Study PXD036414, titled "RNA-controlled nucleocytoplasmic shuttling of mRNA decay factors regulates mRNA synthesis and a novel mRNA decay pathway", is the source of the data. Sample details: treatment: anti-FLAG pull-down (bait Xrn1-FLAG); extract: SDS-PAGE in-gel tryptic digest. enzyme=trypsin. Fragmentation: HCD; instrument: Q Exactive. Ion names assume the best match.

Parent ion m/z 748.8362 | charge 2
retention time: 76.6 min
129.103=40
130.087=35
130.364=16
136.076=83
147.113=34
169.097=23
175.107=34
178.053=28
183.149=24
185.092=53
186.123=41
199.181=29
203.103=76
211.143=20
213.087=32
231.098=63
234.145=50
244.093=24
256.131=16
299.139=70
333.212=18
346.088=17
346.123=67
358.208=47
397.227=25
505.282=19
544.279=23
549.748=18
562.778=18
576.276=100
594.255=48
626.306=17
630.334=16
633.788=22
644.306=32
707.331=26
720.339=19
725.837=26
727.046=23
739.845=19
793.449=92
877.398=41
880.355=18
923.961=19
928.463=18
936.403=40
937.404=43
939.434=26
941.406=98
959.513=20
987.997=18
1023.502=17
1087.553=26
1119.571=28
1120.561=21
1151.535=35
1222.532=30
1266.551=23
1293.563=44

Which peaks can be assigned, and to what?
129.103 y1-H2O
130.087 y1-NH3
147.113 y1
203.103 a2
213.087 b2-H2O
231.098 b2
346.123 b3
544.279 y10-CH4SO^2+
576.276 y10^2+
594.255 y5
633.788 y11^2+
707.331 y6
941.406 y8
1151.535 y10
1266.551 y11

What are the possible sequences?
TEDPISM(+15.99)LGEM(+15.99)NK [secure]

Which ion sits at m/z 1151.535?
The peak at m/z 1151.535 is assigned to y10, which represents the last 10 residues (PISMLGEMNK), charge 1+.

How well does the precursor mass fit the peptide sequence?
The theoretical m/z is 748.8340, which gives an error of +2.9 ppm.

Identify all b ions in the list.
b2 and b3.